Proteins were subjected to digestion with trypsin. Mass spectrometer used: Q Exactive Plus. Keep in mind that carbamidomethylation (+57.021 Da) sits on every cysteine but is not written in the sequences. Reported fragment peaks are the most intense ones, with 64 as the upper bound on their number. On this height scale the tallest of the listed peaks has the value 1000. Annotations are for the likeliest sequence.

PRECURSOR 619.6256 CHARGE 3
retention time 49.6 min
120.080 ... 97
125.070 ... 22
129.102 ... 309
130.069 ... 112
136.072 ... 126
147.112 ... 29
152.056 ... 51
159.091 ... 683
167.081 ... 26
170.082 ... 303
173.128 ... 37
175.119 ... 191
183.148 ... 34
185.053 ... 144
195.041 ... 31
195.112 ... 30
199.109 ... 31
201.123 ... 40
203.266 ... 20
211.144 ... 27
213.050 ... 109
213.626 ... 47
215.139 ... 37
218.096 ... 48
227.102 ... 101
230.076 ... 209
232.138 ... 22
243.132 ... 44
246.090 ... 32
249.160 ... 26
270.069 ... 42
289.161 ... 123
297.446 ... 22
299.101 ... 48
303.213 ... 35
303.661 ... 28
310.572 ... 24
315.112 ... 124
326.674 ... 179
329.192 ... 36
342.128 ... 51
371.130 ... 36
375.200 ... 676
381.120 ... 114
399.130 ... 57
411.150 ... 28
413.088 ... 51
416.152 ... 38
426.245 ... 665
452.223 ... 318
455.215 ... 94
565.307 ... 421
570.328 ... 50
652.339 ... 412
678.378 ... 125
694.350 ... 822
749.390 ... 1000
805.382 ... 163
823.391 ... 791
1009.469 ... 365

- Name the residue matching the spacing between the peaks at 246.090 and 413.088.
  Measured gap 166.998 versus residue mass 166.998: a match to serine (S) with phosphorylation.

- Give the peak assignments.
  175.12 y1 +R; 232.14 y2 +G; 329.19 y3 +P; 426.25 y4 +P; 213.63 y4²⁺; 652.34 y6 +PE; 326.67 y6²⁺; 749.39 y7 +P; 375.20 y7²⁺; 246.09 b2 +NM; 413.09 b3 +S(+79.97); 315.11 b3-H3PO4; 218.10 a2; 342.13 internal PDE; 455.22 internal PDEI

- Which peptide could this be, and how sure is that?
  * NMS(+79.97)PDEIKIPPEPPGR: 0.99

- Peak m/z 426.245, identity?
  Assignment for m/z 426.245: y4, i.e. the last 4 residues (PPGR), charge 1+.

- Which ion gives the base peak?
  The peak at m/z 749.390 is y7: the last 7 residues (PPEPPGR), charge 1+.

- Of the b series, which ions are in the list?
  b2 and b3.

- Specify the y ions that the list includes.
  y1, y2, y3, y4, y6 and y7.